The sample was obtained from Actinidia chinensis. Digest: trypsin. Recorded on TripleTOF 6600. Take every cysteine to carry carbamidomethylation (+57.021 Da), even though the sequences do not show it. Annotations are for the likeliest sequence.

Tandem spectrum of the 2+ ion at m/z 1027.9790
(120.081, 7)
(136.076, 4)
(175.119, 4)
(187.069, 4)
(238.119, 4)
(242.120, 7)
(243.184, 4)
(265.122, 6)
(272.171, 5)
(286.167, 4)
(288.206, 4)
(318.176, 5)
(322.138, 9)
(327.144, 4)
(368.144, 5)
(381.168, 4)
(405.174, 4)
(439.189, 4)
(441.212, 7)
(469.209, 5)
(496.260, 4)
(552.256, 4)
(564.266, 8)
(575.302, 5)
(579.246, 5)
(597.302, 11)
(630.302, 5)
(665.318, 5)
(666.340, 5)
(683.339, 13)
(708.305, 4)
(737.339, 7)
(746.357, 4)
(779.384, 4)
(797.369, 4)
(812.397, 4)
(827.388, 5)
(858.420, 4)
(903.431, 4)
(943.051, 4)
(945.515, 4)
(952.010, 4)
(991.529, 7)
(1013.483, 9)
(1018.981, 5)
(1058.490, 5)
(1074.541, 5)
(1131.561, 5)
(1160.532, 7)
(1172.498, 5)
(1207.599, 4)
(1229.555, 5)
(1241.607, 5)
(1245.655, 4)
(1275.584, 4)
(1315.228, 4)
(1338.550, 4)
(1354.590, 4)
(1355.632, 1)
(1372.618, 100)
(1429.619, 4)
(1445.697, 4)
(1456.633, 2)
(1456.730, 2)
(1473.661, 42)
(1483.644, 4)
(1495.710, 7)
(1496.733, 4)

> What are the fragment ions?
175.119 y1 | 496.260 y4 | 597.302 y5 | 827.388 y7 | 1013.483 y8 | 1160.532 y9 | 1275.584 y10 | 1372.618 y11 | 1473.661 y12 | 737.339 y12++ | 265.122 b2 | 322.138 b3 | 469.209 b4 | 683.339 b6 | 1354.590 y11-H2O | 1456.633 y12-NH3 | 858.420 y14-H2O++ | 665.318 b6-H2O | 441.212 a4 | 1018.981 precursor-H2O++ | 120.081 imm F | 136.076 imm Y

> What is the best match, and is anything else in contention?
TYGFLTPDFWTETSFSR [0.99]

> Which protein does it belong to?
Small ribosomal subunit protein uS5 (CEY00_Acc00849, A0A2R6S277), residues 229 to 245.